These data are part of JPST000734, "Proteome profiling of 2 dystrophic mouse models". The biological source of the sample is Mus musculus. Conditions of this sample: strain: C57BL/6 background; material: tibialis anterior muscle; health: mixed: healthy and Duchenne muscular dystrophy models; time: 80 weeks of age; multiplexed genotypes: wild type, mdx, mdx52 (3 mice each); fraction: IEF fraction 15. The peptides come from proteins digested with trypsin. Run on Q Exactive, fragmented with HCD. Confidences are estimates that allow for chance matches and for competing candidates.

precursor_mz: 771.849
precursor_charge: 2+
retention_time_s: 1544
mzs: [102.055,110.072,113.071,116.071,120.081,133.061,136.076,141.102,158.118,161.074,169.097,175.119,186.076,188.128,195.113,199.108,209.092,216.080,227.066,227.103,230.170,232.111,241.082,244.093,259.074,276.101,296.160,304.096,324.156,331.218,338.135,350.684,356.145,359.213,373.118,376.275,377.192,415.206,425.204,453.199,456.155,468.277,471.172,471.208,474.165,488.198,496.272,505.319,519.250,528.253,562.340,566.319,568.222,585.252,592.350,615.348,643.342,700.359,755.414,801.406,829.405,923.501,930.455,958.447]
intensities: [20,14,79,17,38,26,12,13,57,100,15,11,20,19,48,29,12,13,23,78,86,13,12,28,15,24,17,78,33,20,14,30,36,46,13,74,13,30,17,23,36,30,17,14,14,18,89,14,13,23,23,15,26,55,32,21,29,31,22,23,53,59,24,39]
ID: (tmt)-EHFGEEPPEEN (confidence 0.99)
PTMs: a TMT 6/10/11-plex tag on the N-terminus
From protein: Ryanodine receptor 1 (Ryr1, E9PZQ0)
Taxon: Mus musculus
Peptide ends: one end was not made by the enzyme
Stretches of unproven order: P8-E10
Peak annotations: 102.06 imm E | 110.07 imm H | 120.08 imm F | 133.06 y1 | 230.17 whole tag | 244.09 y2-H2O | 324.16 int. EPP | 331.22 a1 | 338.14 int. EEP-H2O | 356.15 int. EEP | 359.21 b1 | 415.21 b5++ | 453.20 int. EEPP | 468.28 a2 | 471.17 y4-NH3 | 488.20 y4 | 496.27 b2 | 519.25 b7-H2O++ | 528.25 b7++ | 568.22 y5-NH3 | 585.25 y5 | 615.35 a3 | 643.34 b3 | 700.36 b4 | 801.41 a5 | 829.41 b5 | 930.46 a6 | 958.45 b6